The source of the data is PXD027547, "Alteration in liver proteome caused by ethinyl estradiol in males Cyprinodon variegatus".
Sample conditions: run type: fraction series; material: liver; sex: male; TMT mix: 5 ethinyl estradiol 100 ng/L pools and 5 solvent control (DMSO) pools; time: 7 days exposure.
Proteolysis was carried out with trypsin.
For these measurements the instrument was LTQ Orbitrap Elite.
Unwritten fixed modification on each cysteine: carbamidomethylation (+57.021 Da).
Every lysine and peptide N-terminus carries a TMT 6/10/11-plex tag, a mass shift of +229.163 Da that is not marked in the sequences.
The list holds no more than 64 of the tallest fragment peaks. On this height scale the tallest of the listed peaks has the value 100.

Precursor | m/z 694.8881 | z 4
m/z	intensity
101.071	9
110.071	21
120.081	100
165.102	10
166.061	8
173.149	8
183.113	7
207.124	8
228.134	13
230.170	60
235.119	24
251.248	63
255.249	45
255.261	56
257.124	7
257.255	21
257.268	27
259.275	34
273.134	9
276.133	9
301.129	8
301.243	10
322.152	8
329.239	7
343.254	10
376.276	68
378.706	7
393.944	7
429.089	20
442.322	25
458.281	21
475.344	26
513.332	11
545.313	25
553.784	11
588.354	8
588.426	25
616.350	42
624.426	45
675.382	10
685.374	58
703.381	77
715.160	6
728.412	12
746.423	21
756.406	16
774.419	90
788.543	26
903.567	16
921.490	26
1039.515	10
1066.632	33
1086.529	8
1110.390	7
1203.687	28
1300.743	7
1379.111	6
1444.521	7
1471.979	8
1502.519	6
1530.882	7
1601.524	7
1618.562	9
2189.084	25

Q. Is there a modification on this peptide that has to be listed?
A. No.

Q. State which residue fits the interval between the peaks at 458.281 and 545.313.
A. Gap of 87.032 observed, consistent with residue mass 87.032 for serine (S).

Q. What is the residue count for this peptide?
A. The peptide has 22 residues.

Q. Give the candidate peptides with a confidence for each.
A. LDSASAFQGAVISPHYDSLLVK 0.99

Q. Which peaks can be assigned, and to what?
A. 120.081 -> imm(F); 774.419 -> b6; 703.381 -> b5; 376.276 -> y1; 230.170 -> cleaved tag; 685.374 -> b5-H2O; 616.350 -> b4; 1066.632 -> y7; 1203.687 -> y8; 921.490 -> b7; 475.344 -> y2; 788.543 -> y5; 588.426 -> y3; 2189.084 -> b19; 545.313 -> b3; 235.119 -> internal PH; 746.423 -> a6; 458.281 -> b2; 110.071 -> imm(H); 903.567 -> y6; 756.406 -> b6-H2O; 228.134 -> internal GAV; 343.254 -> b1; 675.382 -> a5; 101.071 -> imm(Q); 276.133 -> internal FQ; 273.134 -> internal HY-CO; 207.124 -> internal PH-CO; 301.129 -> internal HY; 322.152 -> internal SPH; 588.354 -> a4; 257.124 -> internal QGA; 1300.743 -> y9

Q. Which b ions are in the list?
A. b1, b2, b3, b4, b5, b6, b7 and b19.

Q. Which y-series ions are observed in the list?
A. y1, y2, y3, y5, y6, y7, y8 and y9.

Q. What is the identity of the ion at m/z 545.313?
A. m/z 545.313 is assigned as b3, that is, the first 3 residues (LDS), charge 1+.